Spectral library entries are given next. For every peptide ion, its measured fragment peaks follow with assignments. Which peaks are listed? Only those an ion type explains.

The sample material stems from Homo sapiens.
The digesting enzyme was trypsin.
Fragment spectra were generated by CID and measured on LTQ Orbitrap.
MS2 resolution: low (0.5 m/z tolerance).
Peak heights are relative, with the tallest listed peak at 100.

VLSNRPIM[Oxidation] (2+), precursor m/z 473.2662
166.0	6	y1
185.1	6	a2
213.1	17	b2
283.2	17	b3-NH3
367.3	5	y6^2
376.3	7	y3
414.3	6	b4
423.9	6	y7^2
464.2	100	prec-H2O^2
532.3	9	y4
570.4	7	b5
733.4	59	y6
734.5	18	y6+i
780.5	12	b7
Match probability: 98%

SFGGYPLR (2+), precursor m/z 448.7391
207.0	44	a2
235.1	37	b2
385.3	31	y3
386.2	6	y3+i
439.6	35	prec-H2O^2
512.1	15	b5
513.3	5	b5+i
548.4	7	y4
605.4	7	y5
606.6	4	y5+i
662.4	100	y6
663.4	14	y6+i
Match probability: 95%

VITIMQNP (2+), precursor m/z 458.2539
230.1	37	y2
358.3	47	y3
448.9	97	prec-H2O^2
489.1	76	y4
558.1	53	b5
686.3	100	b6
703.5	32	y6
Match probability: 98%